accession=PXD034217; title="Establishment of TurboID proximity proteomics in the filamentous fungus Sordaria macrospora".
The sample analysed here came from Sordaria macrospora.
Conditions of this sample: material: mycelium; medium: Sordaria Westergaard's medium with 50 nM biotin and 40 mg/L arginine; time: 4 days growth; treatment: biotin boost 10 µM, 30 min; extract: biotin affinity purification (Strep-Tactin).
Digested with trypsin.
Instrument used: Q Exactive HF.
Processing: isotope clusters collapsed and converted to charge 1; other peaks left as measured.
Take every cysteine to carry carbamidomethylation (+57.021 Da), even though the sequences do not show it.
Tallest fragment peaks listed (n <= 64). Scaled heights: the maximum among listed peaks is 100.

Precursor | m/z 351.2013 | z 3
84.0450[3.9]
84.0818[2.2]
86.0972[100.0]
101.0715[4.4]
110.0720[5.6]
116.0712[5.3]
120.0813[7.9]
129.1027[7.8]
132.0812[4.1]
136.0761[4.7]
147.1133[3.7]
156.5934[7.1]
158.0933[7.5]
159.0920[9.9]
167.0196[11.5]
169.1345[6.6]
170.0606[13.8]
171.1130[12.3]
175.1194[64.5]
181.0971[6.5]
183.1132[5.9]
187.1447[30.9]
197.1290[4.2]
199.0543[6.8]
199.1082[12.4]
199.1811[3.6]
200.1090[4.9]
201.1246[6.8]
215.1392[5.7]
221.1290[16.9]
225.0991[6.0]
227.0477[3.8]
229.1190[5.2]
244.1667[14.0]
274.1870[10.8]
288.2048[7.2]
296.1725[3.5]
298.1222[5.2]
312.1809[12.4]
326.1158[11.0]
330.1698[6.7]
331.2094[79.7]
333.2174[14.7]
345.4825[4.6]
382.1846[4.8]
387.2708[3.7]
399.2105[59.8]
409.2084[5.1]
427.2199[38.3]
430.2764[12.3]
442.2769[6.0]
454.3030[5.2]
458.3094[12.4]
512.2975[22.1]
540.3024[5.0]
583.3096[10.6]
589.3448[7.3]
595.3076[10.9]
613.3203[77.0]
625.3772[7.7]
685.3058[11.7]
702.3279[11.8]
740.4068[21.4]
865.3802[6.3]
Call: PTIDLLSHR (confidence 99%)
Mods: none; Chemical formula: C46H78N14O14; Calculated mass: 1050.5822 Da; Error: -0.1 ppm; Intensity explained: 51%; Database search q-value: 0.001; Observed mass: 1050.582 Da; Order not shown by the fragments: P1-T2, I3-D4
Matched peaks:
86.0972	immonium L/I
110.0720	immonium H
156.5934	y2^2+
158.0933	y1-NH3
171.1130	a2
175.1194	y1
181.0971	b2-H2O
183.1132	LS-H2O internal
187.1447	TI-CO internal
197.1290	TI-H2O internal
199.1082	b2
200.1090	y3^2+
201.1246	LS internal
215.1392	TI internal
225.0991	SH internal
229.1190	ID internal
312.1809	y2
382.1846	y3-NH3
399.2105	y3
409.2084	b4-H2O
427.2199	b4
512.2975	y4
540.3024	b5
625.3772	y5
740.4068	b7